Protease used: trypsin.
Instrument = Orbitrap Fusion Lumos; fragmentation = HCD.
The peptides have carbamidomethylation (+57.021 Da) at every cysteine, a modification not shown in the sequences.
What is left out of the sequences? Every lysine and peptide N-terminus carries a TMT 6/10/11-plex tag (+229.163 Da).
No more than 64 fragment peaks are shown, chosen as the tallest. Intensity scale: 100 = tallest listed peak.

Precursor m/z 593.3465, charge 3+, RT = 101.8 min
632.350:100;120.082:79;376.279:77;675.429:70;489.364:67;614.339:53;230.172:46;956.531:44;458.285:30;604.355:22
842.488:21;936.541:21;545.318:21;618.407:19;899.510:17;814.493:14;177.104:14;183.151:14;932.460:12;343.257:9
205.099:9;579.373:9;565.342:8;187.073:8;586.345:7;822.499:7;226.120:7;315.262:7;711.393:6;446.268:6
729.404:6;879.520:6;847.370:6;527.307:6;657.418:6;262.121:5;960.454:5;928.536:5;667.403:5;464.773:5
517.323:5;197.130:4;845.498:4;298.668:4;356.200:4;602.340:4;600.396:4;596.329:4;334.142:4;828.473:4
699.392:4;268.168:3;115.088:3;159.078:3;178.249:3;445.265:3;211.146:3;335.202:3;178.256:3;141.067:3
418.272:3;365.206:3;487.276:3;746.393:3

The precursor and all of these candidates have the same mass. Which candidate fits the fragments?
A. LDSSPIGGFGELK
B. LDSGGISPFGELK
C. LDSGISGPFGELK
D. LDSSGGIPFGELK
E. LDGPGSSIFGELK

LDSSPIGGFGELK, listed as A. Counting the matched b and y ions gives 15 for A, 10 for B, 10 for C, 11 for D and 9 for E.

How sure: near certain
Identified fragments: 632.350 is b4, 120.082 is imm F, 376.279 is y1, 675.429 is y4, 489.364 is y2, 614.339 is b4-18, 230.172 is cleaved tag, 956.531 is b8, 458.285 is b2, 604.355 is a4, 842.488 is b6, 936.541 is y7, 545.318 is b3, 618.407 is y3, 899.510 is b7, 814.493 is a6, 177.104 is GF-28 internal, 183.151 is PI-28 internal, 343.257 is b1, 205.099 is GF internal, 187.073 is GE internal, 822.499 is y5, 315.262 is a1, 711.393 is b5-18, 729.404 is b5, 879.520 is y6, 527.307 is b3-18, 657.418 is y4-18, 262.121 is GGF internal, 928.536 is a8, 517.323 is a3, 600.396 is y3-18, 334.142 is FGE internal, 268.168 is PIG internal, 159.078 is GE-28 internal, 211.146 is PI internal